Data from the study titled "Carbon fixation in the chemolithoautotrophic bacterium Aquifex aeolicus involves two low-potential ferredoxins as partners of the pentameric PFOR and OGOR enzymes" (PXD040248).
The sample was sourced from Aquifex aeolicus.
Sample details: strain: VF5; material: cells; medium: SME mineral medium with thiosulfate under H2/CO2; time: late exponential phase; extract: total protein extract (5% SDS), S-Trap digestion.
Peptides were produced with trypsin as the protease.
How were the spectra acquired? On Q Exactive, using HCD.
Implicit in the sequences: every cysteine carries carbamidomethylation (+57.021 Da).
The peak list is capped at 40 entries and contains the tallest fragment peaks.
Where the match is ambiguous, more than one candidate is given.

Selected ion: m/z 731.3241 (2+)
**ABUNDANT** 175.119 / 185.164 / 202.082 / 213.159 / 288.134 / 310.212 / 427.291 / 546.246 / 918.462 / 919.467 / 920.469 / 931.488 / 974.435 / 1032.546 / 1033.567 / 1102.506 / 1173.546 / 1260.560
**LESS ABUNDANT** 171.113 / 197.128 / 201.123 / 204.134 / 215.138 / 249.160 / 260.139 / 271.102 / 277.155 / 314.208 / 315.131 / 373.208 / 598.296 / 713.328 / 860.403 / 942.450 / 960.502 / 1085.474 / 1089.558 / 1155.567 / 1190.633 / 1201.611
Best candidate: SNSAQNFDEFFR
Chance of being right: 99%
Next best: none
Modified residues: none; Calculated mass: 1460.6321 Da; Precursor mass error: +1.1 ppm; Intensity explained: 28%; Bond coverage: 8 of 11; Order taken from the database: S1-N2, E9-F11
Fragment ions: [(175.12, "y1+ +R"), (598.30, "y4+ +EFF"), (713.33, "y5+ +D"), (860.40, "y6+ +F"), (974.44, "y7+ +N"), (1102.51, "y8+ +Q"), (1173.55, "y9+ +A"), (1260.56, "y10+ +S"), (202.08, "b2+ +SN"), (1085.47, "y8-NH3+"), (271.10, "b3-H2O+")]